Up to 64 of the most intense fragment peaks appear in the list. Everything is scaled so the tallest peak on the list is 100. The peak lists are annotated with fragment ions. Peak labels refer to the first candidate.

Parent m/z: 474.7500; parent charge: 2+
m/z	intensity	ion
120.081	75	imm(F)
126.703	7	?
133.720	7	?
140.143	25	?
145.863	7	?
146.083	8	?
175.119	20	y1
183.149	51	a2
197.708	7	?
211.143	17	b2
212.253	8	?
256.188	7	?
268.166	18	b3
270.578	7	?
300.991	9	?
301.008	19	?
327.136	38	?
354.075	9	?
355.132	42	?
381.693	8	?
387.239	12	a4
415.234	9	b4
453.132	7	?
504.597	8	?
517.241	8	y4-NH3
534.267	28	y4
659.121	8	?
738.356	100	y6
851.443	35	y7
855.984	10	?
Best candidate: PLGFPFDR
Assignment confidence: 99%
Modified residues: none | Formula: C46H65N11O11 | Intensity explained: 61% | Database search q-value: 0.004

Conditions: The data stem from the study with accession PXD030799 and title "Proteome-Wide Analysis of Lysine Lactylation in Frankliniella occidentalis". Species: Frankliniella sp. BIOUG14947-G11. The sample: material: whole insect; extract: anti-lactyllysine immunoaffinity enrichment. Proteins were proteolysed with trypsin. Run on Q Exactive HF, fragmented with HCD.